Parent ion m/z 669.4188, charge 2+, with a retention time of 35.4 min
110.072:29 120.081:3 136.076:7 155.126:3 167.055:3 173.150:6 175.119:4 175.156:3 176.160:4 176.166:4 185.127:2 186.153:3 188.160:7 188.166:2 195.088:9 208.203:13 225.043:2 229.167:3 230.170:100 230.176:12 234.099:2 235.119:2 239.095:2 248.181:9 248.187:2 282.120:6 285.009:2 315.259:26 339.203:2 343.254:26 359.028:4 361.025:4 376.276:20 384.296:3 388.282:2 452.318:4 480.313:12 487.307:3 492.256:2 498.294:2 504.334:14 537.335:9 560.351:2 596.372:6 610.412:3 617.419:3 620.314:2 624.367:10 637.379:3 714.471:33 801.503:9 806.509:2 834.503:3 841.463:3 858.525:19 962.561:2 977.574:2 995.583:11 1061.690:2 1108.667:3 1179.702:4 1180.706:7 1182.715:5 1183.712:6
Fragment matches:
* 376.276 = y1
* 504.334 = y2
* 617.419 = y3
* 714.471 = y4
* 801.503 = y5
* 858.525 = y6
* 995.583 = y7
* 498.294 = y7++
* 343.254 = b1
* 480.313 = b2
* 537.335 = b3
* 624.367 = b4
* 834.503 = b6
* 962.561 = b7
* 487.307 = y2-NH3
* 977.574 = y7-H2O
* 315.259 = a1
* 452.318 = a2
* 596.372 = a4
* 806.509 = a6
* 195.088 = int. HG
* 282.120 = int. HGS
* 339.203 = int. PLQ
* 110.072 = imm. H
* 230.170 = whole tag
Match: (+229.16)-IHGSPLQK(+229.16) 0.99
Modified residues: a TMT 6/10/11-plex tag on the N-terminus and a TMT 6/10/11-plex tag on K8 | Calculated mass: 1336.8233 Da | Error: -0.2 ppm | Protein: U3 small nucleolar ribonucleoprotein protein MPP10 (MPHOSPH10, O00566) | Protein's organism: Homo sapiens | Measured neutral mass: 1336.823 Da | Residues the ladder does not order: none

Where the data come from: Sample species: Homo sapiens. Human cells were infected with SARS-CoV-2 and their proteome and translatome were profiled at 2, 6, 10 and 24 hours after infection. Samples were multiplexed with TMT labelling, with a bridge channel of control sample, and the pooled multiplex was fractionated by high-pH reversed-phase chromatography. Recorded for this sample: run type: fraction series; material: cells; fraction: 8. The digesting enzyme was trypsin. Instrument: Q Exactive HF, HCD.